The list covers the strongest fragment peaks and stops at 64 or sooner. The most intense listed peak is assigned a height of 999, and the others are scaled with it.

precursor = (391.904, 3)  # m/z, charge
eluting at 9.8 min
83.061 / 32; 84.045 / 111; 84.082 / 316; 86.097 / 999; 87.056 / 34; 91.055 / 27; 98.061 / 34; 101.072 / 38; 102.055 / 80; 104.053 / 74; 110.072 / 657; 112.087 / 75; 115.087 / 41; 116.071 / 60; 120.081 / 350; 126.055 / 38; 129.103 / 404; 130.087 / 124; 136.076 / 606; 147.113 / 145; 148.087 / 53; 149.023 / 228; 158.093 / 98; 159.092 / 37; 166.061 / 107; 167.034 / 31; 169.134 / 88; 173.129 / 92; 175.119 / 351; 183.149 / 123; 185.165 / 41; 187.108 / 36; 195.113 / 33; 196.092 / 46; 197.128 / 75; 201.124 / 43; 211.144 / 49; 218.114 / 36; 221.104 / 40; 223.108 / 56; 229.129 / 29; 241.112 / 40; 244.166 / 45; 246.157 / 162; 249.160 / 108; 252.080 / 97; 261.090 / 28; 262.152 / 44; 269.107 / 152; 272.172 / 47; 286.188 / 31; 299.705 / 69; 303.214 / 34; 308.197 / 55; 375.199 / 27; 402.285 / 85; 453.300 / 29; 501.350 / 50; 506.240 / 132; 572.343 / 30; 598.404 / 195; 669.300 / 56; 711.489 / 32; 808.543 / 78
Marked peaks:
Imm-K-17	84.082
Imm-L/I	86.097
Imm-M	104.053
Imm-H	110.072
Imm-R-17	112.087
y1-17	158.093
int(PV-28)	169.134
y1	175.119
int(PL-28)	183.149
int(PP)	195.113
int(PV)	197.128
int(PL)	211.144
a2	241.112
b2	269.107
y2-17	286.188
y5^2	299.705
y2	303.214
int(PPL)	308.197
y3	402.285
y8^2	453.300
y4	501.350
y5	598.404
y6	711.489
y7	808.543
Shortlist:
- MHPPLPVVKR, high, 99%
Mods: none
Calculated monoisotopic mass: 1172.6852 Da
Explained intensity: 50%
Precursor neutral mass: 1172.690 Da

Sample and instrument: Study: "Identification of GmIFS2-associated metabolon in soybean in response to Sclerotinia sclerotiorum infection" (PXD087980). The sample is from Glycine max. The sample: strain: Williams 82; material: stem; genotype: GmIFS2-YFP transgenic; treatment: Sclerotinia sclerotiorum infection; extract: anti-GFP co-immunoprecipitation. Protein cleavage by trypsin. Instrument | Q Exactive.